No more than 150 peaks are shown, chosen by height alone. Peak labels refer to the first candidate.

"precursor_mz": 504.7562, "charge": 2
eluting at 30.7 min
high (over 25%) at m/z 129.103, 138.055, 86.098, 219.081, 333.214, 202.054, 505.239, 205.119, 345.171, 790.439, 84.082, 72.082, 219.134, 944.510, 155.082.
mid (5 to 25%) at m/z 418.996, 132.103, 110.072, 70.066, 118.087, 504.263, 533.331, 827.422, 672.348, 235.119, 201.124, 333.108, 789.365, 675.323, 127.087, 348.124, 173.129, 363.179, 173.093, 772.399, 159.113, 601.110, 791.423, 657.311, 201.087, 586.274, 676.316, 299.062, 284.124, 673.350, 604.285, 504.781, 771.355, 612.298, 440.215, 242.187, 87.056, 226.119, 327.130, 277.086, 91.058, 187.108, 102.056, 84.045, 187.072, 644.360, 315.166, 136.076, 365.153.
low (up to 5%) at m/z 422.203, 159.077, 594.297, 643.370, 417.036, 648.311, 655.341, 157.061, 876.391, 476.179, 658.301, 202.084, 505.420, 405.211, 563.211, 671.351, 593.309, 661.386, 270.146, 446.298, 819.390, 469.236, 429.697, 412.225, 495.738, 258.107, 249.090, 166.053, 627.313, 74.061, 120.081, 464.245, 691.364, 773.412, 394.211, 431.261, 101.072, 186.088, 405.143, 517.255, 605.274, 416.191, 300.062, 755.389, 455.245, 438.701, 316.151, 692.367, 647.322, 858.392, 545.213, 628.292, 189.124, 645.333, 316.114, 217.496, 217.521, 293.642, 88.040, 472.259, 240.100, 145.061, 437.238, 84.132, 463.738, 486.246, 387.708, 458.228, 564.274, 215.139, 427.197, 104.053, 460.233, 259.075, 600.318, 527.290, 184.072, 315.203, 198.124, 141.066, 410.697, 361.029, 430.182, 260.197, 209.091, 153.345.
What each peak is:
ion	m/z
y_1	118.09
y_2	205.12
y_3	333.21
y_4	446.30
y_5	533.33
y_6	661.39
y_7	790.44
y_8^2+	469.24
b_2	219.08
b_3	348.12
b_4	476.18
b_5	563.21
y_2-18	187.11
y_3-18	315.20
y_4-17^2+	215.14
y_6-18	643.37
y_6-17	644.36
y_8-64^2+	437.24
y_8-18^2+	460.23
b_2-64	155.08
b_3-64	284.12
b_5-18	545.21
b_6-64	612.30
b_6-18	658.30
b_8-64	827.42
int M(ox)EQ	405.14
int EQSI	458.23
imm(V)	72.08
imm(E-18)	84.05
imm(K-17)	84.08
imm(L/I)	86.10
imm(Q)	101.07
imm(E)	102.06
imm(M)	104.05
Leading candidate: AM(ox)EQSIKSV (prob. 99%)
Modified residues: oxidation on M2 | Precursor error: +2.1 ppm | Explained intensity: 31% | Organism: Homo sapiens | Observed mass: 1007.498 Da | Order taken from the database: none

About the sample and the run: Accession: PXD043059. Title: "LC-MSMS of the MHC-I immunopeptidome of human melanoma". Taxonomy: Homo sapiens. Experimental condition: extract: MHC class I immunoprecipitated peptides. Peptides analyzed as is, no protease digest. MS/MS acquired on orbitrap.